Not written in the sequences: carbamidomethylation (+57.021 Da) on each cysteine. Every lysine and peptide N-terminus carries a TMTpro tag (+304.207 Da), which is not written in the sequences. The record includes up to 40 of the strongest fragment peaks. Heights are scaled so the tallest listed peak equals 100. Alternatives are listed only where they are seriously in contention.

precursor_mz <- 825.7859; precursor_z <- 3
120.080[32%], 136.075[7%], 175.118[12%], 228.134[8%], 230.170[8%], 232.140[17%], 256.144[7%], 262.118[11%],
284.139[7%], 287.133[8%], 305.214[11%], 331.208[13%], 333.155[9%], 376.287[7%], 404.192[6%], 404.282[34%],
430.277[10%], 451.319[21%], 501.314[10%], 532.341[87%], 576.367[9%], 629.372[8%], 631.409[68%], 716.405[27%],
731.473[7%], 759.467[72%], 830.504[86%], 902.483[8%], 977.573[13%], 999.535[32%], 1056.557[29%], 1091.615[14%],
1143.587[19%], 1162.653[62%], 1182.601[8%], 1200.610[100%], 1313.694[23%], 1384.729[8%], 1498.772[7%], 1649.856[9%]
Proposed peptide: VQVQAFNAIGSGPWSQAVVGR, almost certain
Mods: only the fixed ones; Molecular formula: C105[13C]7H176N30[15N]2O31; Theoretical neutral mass: 2474.3355 Da; Precursor error: +0.2 ppm; Matched intensity: 94%; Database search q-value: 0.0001; Source protein: Protein sidekick-2 (Sdk2, Q6V4S5); Position in protein: 1177-1197; Protein's organism: Mus musculus; Measured neutral mass: 2474.336 Da; Order not fixed by the main ion series: none
Peak labels: y1 = 175.118 | y2 = 232.140 | y3 = 331.208 | y4 = 430.277 | y5 = 501.314 | y6 = 629.372 | y7 = 716.405 | y8 = 902.483 | y9 = 999.535 | y10 = 1056.557 | y11 = 1143.587 | y12 = 1200.610 | y13 = 1313.694 | y14 = 1384.729 | y15 = 1498.772 | b1 = 404.282 | b2 = 532.341 | b3 = 631.409 | b4 = 759.467 | b5 = 830.504 | b6 = 977.573 | b7 = 1091.615 | b8 = 1162.653 | y12-H2O = 1182.601 | a1 = 376.287 | a4 = 731.473 | internal QV = 228.134 | internal PW-CO = 256.144 | internal FN = 262.118 | internal PW = 284.139 | internal SQA = 287.133 | internal AFN = 333.155 | internal AFNA = 404.192 | imm F = 120.080 | whole tag = 305.214

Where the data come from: The origin of the sample is Mus musculus. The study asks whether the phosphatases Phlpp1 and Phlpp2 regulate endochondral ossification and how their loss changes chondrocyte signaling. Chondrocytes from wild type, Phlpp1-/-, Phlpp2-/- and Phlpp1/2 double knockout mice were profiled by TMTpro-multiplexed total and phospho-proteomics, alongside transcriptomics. The sample: material: chondrocytes; extract: total protein (unenriched); fraction: 04. The peptides come from proteins digested with trypsin. The measurements were made on Orbitrap Fusion Lumos.